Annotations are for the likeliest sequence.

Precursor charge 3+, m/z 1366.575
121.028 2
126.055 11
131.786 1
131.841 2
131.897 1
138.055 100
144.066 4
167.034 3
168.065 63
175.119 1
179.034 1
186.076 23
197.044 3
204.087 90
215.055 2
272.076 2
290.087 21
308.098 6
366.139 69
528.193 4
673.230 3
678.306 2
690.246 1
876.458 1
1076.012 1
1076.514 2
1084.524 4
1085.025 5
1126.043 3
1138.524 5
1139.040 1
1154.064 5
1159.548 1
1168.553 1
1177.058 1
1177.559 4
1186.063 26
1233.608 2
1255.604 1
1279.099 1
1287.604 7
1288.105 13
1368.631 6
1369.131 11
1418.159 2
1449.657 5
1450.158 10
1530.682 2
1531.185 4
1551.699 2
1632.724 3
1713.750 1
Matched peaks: none made
Sequence: unassigned

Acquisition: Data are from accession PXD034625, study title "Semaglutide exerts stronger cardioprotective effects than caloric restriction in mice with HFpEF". Origin (species): Mus musculus. Recorded for this sample: material: blood plasma. Proteolysis: trypsin. Fragmentation mode: HCD.